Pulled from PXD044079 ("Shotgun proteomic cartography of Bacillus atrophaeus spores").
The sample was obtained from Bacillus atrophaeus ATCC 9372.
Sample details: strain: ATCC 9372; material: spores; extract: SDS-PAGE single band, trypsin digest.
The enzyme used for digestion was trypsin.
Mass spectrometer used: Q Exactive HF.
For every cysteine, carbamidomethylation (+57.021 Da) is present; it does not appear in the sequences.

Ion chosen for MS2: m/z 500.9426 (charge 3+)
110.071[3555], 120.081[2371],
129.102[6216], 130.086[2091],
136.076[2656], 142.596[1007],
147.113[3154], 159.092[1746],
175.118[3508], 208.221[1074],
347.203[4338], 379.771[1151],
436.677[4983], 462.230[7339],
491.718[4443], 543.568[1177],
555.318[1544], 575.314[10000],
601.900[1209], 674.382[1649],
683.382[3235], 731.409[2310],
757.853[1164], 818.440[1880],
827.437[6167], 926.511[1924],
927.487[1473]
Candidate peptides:
- ERVIGQSGVLDTAR (confidence 99%)
Formula: C62H109N21O22 | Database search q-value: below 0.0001 | From protein: Malate dehydrogenase (mdh, A0ABM5M028) | Residues: 143-156 | Observed mass: 1499.806 Da
Annotated peaks: {"175.12": "y1", "347.20": "y3", "462.23": "y4", "575.31": "y5", "674.38": "y6", "731.41": "y7", "818.44": "y8", "555.32": "b5", "683.38": "b6", "827.44": "b8", "926.51": "b9"}